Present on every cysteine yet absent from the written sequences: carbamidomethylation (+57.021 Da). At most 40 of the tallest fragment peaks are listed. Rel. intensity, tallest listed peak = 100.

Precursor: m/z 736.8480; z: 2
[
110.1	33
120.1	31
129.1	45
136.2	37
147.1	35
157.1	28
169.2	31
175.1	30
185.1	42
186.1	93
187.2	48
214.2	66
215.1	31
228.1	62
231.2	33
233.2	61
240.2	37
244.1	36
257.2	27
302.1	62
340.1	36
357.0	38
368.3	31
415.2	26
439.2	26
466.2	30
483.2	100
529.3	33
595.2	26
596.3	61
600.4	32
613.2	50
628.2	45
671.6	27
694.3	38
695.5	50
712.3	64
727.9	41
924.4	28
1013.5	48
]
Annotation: 233.2 y2, 257.2 b2, 613.2 b5, 712.3 b6, 1013.5 b9, 483.2 b4-NH3, 595.2 b5-H2O, 596.3 b5-NH3, 924.4 b8-H2O, 727.9 p-H2O 2+
Proposed sequence: QQQDLVN(deam)DALNVD
Estimated probability: 55%
Other candidates: QQQDLVNDALN(deam)VD (30%)
These differ only in where the modification sits.
Neutral mass: 1471.681 Da

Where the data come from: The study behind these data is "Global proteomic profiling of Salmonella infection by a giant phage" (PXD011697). Source species: Salmonella phage SPN3US. Recorded for this sample: material: cells; medium: M9CA medium with glucose. The proteins were cleaved with trypsin. The experiment used Orbitrap Fusion Lumos as its mass spectrometer. The fragment scans are low resolution (about ±0.5 m/z).